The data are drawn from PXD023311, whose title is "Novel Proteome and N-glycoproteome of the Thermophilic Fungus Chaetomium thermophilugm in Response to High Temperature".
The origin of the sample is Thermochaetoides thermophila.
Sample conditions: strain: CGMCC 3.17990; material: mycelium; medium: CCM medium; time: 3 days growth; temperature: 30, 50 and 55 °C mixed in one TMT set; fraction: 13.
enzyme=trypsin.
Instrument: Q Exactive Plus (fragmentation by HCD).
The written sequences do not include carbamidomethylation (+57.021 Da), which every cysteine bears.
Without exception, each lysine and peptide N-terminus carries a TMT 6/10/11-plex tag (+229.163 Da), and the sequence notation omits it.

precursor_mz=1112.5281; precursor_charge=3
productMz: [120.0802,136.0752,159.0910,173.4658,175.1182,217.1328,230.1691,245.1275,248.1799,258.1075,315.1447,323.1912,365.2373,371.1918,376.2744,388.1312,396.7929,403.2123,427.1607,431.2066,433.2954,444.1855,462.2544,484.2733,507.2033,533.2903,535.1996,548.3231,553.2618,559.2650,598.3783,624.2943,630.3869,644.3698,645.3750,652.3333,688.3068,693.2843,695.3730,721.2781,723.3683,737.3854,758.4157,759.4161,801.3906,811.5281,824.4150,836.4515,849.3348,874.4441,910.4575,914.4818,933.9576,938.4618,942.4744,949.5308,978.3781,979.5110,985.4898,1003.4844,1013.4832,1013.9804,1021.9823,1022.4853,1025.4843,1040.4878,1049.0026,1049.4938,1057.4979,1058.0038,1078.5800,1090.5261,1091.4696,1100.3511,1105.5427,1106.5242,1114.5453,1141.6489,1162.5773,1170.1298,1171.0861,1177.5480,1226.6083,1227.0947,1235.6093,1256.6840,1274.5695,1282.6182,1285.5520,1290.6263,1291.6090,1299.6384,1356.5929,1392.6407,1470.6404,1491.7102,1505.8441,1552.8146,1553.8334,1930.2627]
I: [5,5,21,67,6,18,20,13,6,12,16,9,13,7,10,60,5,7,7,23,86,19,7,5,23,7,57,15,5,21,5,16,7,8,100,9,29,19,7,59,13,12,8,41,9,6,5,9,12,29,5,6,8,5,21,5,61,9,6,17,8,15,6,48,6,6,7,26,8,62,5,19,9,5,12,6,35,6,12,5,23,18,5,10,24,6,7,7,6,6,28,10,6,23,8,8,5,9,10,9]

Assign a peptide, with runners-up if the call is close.
CFPFWQELLACYVTNSSEDNPDGK (very strong, 99%)

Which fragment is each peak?
ion	m/z
F immonium	120.0802
Y immonium	136.0752
W immonium	159.0910
whole tag	230.1691
y4^2+	323.1912
int(QEL)	371.1918
y1	376.2744
int(PFW)	431.2066
y2	433.2954
int(WQE)	444.1855
int(QELL)	484.2733
y3	548.3231
int(PFWQ)	559.2650
y4	645.3750
y11-17^2+	688.3068
y5	759.4161
int(PFWQEL)	801.3906
y6	874.4441
y7	1003.4844
y8	1090.5261
precursor-18^3+	1106.5242
y9	1177.5480
y10-17	1274.5695
y11	1392.6407
y12	1491.7102